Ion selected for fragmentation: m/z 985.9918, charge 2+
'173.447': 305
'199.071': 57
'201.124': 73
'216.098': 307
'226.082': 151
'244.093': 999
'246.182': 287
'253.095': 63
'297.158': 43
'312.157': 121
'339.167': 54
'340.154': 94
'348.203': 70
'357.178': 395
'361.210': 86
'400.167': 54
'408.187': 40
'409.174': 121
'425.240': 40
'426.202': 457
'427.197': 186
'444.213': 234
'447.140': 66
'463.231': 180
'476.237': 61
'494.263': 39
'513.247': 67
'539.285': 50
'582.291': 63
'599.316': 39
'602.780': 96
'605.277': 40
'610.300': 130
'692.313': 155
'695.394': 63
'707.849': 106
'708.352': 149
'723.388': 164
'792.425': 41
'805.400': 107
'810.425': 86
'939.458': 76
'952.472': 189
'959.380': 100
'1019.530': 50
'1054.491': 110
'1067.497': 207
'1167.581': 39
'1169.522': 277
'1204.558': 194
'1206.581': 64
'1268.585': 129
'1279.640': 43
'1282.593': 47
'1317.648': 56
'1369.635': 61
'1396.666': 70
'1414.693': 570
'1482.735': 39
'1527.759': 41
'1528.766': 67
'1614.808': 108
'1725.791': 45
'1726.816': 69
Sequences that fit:
  NEISLPLHDFLSEDDVK, confident
Monoisotopic mass: 1969.9633 Da | Explained intensity: 73% | Backbone bonds with an ion: 14 of 16 | Taxon: Fusobacterium nucleatum
Peak identities:
244.093,b2
1414.693,y12
426.202,b4-H2O
357.178,b3
216.098,a2
246.182,y2
444.213,b4
1067.497,y9
1204.558,y10
952.472,y8
463.231,int. PLHD
723.388,int. PLHDFL
692.313,y6
226.082,b2-H2O
708.352,y12(2+) iso1
610.300,int. PLHDF
1614.808,y14
805.400,y7
707.849,y12(2+)
602.780,y10(2+)
340.154,b3-NH3
361.210,y3
201.124,int. IS
1396.666,y12-H2O
348.203,int. PLH
513.247,int. LHDF
1528.766,y13 iso1
447.140,int. SEDD
253.095,int. HD
476.237,y4
1317.648,y11
400.167,int. HDF
339.167,b3-H2O
1019.530,b9
539.285,b5-H2O
1725.791,b15
1527.759,y13
605.277,y5

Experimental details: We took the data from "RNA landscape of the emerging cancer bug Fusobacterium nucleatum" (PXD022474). Sample from Fusobacterium nucleatum subsp. nucleatum ATCC 23726. Recorded for this sample: strain: ATCC 23726. Enzymatic digestion was performed using trypsin. Which instrument and fragmentation? Orbitrap Fusion and HCD.